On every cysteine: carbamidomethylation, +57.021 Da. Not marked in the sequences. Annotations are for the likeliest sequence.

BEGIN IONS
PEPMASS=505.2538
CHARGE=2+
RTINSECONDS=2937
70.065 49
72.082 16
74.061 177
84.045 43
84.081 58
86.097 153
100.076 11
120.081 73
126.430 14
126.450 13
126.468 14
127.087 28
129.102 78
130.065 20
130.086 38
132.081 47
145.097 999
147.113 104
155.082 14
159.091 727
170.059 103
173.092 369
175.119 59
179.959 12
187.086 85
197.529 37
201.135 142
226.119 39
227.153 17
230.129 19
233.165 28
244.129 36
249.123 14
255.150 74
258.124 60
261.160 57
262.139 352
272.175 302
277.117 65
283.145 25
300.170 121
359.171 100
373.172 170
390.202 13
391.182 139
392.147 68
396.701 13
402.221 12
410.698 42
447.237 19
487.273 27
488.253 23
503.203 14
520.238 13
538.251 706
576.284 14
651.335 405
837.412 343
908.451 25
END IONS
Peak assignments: a1 = 74.061; imm(E-H2O) = 84.045; imm(K-NH3) = 84.081; imm(L/I) = 86.097; imm(F) = 120.081; y1-H2O = 129.102; y1-NH3 = 130.086; a2 = 145.097; y1 = 147.113; b2-H2O = 155.082; imm(W) = 159.091; b2 = 173.092; int AW-CO = 230.129; int IF-CO = 233.165; y2-H2O = 244.129; int FE-CO = 249.123; int AW = 258.124; int IF = 261.160; y2 = 262.139; int WI-CO = 272.175; int FE = 277.117; int WI = 300.170; b3 = 359.171; y3-H2O = 373.172; int IFE = 390.202; y3 = 391.182; int FED = 392.147; y6-NH3^2 = 410.698; int WIF = 447.237; y4-H2O = 520.238; y4 = 538.251; int WIFE = 576.284; y5 = 651.335; y6 = 837.412; y7 = 908.451
Matches:
#1 TAWIFEDK: 0.99
Molecular formula: C48H68N10O14 | Calculated monoisotopic mass: 1008.4916 Da | Error: +1.4 ppm | Matched intensity: 87% | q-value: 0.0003 | Source protein: Aminopeptidase (SMACR_00380, A0A8S8ZP02) | Residues: 717-724 | Protein's organism: Sordaria macrospora | Precursor neutral mass: 1008.493 Da | Termini: one end was not made by the enzyme

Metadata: The origin of the sample is Sordaria macrospora. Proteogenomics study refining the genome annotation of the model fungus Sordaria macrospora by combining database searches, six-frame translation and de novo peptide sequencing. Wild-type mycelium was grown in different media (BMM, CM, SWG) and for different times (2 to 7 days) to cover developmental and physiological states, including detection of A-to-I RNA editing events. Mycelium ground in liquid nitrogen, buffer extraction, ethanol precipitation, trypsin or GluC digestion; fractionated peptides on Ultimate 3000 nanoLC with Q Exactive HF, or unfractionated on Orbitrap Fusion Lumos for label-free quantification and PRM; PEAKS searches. Sample conditions: strain: R19027 (wild type); genotype: wild type; genome: PRJNA391581; material: mycelium; time: 7 days; medium: BMM liquid medium; method: trypsin digestion, pH 8. The proteins underwent trypsin digestion.